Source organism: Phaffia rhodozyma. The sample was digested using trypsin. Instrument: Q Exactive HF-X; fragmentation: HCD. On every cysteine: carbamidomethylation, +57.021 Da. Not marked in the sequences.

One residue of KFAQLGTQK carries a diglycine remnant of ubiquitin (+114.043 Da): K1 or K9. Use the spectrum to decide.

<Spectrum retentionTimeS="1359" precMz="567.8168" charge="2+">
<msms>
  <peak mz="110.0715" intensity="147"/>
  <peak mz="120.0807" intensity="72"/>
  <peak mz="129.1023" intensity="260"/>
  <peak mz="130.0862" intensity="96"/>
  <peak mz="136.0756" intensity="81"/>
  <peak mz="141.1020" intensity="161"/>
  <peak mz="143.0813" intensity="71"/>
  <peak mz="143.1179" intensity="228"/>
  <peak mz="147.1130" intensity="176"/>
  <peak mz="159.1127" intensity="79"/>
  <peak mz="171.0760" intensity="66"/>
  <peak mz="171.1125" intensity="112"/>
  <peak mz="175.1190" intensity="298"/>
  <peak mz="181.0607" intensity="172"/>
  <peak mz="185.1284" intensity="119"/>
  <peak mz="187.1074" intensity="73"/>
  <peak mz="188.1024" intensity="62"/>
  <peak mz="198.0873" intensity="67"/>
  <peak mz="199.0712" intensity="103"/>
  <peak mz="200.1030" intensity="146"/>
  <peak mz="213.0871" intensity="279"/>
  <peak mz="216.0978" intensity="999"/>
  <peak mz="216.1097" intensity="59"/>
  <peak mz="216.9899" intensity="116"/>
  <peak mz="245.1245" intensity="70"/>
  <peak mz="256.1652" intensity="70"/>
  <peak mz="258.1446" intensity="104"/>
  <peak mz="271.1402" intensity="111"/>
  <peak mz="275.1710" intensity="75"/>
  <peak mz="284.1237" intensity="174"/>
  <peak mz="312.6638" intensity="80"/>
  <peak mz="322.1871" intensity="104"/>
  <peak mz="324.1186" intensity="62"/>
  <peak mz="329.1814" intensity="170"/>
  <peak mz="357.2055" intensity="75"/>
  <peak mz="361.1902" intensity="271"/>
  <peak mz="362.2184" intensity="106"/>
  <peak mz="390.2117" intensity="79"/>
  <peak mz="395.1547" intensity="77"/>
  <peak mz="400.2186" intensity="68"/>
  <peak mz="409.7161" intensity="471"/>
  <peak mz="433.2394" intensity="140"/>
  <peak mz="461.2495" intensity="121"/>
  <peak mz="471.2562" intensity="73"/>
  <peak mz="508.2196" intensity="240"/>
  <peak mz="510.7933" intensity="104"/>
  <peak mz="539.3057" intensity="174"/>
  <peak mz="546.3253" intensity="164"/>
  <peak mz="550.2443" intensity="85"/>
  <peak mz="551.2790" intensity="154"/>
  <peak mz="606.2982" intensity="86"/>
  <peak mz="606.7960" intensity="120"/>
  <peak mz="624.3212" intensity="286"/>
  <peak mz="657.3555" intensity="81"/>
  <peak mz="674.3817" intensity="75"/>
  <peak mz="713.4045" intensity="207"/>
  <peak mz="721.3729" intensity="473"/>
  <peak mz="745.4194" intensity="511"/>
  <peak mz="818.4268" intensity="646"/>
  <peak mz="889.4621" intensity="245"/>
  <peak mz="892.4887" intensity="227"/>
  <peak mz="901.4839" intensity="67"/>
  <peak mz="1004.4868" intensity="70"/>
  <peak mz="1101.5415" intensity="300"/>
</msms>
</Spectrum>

K1 bears the modification, and the peptide is K(gg)FAQLGTQK. Agreement with y1 at 147.1130, y7 at 745.4194 and y8 at 892.4887 is found for K1 but not for K9.

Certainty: confident, 99%
Ions assigned: 120.0807: imm(F) | 129.1023: y1-H2O | 130.0862: y1-NH3 | 147.1130: y1 | 258.1446: y2-NH3 | 275.1710: y2 | 329.1814: y6-NH3^2+ | 362.2184: a2 | 390.2117: b2 | 400.2186: internal QLGT | 433.2394: y4 | 461.2495: b3 | 546.3253: y5 | 657.3555: y6-NH3 | 674.3817: y6 | 745.4194: y7 | 892.4887: y8